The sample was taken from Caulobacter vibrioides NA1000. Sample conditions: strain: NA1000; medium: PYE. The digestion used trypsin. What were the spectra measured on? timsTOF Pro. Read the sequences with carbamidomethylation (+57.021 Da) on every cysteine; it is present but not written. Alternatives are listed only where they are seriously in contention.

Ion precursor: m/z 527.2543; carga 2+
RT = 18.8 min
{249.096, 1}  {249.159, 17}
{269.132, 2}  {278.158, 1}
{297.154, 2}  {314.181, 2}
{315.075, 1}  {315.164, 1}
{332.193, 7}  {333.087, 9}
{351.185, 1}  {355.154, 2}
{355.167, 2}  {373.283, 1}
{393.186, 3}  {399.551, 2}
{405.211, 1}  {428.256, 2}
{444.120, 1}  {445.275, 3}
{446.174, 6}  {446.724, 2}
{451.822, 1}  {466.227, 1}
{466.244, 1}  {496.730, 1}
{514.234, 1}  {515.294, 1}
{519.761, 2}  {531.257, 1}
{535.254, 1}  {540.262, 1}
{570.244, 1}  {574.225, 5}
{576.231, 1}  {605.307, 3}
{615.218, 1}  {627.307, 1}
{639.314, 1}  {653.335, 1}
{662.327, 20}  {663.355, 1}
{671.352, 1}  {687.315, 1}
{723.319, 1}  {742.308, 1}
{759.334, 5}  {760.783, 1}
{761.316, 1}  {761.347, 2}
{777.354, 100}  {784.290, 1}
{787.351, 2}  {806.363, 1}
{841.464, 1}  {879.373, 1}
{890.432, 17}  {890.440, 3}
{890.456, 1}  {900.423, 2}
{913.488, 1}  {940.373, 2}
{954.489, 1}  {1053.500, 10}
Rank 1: YIDGCLQGK 99%
PTMs: only the fixed ones
Calculated mass: 1052.4961 Da
Mass error: -1.9 ppm
Cleavages seen: 6 of 8
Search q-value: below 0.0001
Order not shown by the fragments: Q7-K9
Identified fragments: y3 332.19 | y4 445.28 | y5 605.31 | y6 662.33 | y7 777.35 | y8 890.44 | y3-18 314.18 | y3-17 315.16 | a2 249.16 | p 1053.50 | internal DGC 333.09